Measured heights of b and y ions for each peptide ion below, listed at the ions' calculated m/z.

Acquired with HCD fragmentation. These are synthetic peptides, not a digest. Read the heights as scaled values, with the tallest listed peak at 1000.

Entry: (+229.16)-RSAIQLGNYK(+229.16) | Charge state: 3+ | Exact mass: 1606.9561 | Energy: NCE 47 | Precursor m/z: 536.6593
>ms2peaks
[193.639,200] b1^2+; [237.155,310] b2^2+; [270.173,10] y2^2+;
[272.674,460] b3^2+; [329.216,220] b4^2+; [376.276,1000] y1;
[386.271,170] b1; [393.245,830] b5^2+; [449.787,70] b6^2+;
[473.303,90] b2; [478.298,120] b7^2+; [535.319,80] b8^2+;
[539.339,360] y2; [544.340,250] b3; [653.382,120] y3;
[657.424,290] b4; [710.403,320] y4; [785.483,170] b5;
[823.488,80] y5; [898.567,20] b6; [951.546,10] y6;
[955.589,30] b7; [1069.632,50] b8

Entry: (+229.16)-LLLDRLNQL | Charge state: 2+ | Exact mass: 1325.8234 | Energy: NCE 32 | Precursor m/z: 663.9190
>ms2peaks
[132.102,30] y1; [260.160,130] y2; [343.254,1000] b1;
[374.203,80] y3; [420.779,360] b5^2+; [456.338,490] b2;
[477.321,90] b6^2+; [487.287,20] y4; [534.342,260] b7^2+;
[569.422,290] b3; [598.372,590] b8^2+; [643.389,620] y5;
[684.449,540] b4; [758.416,90] y6; [840.550,10] b5;
[871.500,150] y7; [953.635,20] b6; [984.584,310] y8;
[1067.677,20] b7

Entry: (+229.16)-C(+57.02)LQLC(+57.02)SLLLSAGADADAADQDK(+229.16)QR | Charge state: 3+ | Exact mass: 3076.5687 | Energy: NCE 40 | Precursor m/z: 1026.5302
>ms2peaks
[175.119,200] y1; [303.178,40] y2; [330.721,380] y3^2+;
[388.235,30] y4^2+; [390.201,460] b1; [452.264,310] y5^2+;
[503.285,330] b2; [509.778,30] y6^2+; [580.815,330] y8^2+;
[631.344,1000] b3; [638.328,40] y9^2+; [660.435,390] y3;
[673.847,160] y10^2+; [731.360,30] y11^2+; [744.428,510] b4;
[766.879,30] y12^2+; [775.462,70] y4; [795.389,50] y13^2+;
[830.908,30] y14^2+; [874.424,30] y15^2+; [903.521,320] y5;
[904.458,360] b5; [930.966,40] y16^2+; [987.508,40] y17^2+;
[991.490,680] b6; [1018.548,90] y6; [1087.566,90] y19^2+;
[1089.585,110] y7; [1104.574,490] b7; [1160.622,360] y8;
[1217.658,320] b8; [1275.649,100] y9; [1330.742,100] b9;
[1346.686,160] y10; [1461.713,90] y11; [1532.750,30] y12;
[1589.772,110] y13; [1660.809,30] y14; [1747.841,70] y15

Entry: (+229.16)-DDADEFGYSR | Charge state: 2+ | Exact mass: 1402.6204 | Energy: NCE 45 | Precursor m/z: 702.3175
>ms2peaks
[175.119,1000] y1; [262.151,240] y2; [345.197,500] b1;
[425.214,60] y3; [437.190,10] y7^2+; [460.224,700] b2;
[482.236,140] y4; [531.261,180] b3; [629.304,270] y5;
[646.288,850] b4; [758.347,330] y6; [775.331,500] b5;
[873.374,40] y7; [922.399,80] b6; [944.411,150] y8;
[979.421,130] b7; [1059.438,90] y9

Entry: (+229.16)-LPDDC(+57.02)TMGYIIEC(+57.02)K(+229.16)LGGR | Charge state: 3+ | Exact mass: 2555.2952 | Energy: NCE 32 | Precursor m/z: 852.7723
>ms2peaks
[175.119,160] y1; [232.140,30] y2; [289.162,50] y3;
[343.254,780] b1; [402.246,40] y4; [460.271,100] y6^2+;
[555.334,160] b3; [581.334,70] y8^2+; [637.876,80] y9^2+;
[670.361,170] b4; [719.408,70] y10^2+; [747.919,80] y11^2+;
[919.534,80] y6; [943.978,190] y14^2+; [1001.492,180] y15^2+;
[1048.577,110] y7; [1078.036,60] b14^2+; [1107.531,1000] y17^2+;
[1119.501,120] b8; [1161.661,140] y8; [1191.599,70] b17^2+;
[1274.745,40] y9; [1282.565,80] b9; [1494.830,60] y11

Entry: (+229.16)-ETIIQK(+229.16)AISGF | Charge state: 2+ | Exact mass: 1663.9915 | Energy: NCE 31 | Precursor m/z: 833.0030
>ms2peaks
[359.213,250] b1; [460.260,125] b2; [573.345,250] b3;
[586.376,375] b6^2+; [621.895,750] b7^2+; [678.437,1000] b8^2+;
[686.429,250] b4; [721.953,500] b9^2+; [750.464,250] b10^2+;
[814.487,125] b5; [851.519,125] y6; [979.577,125] y7;
[1092.661,125] y8; [1306.793,125] y10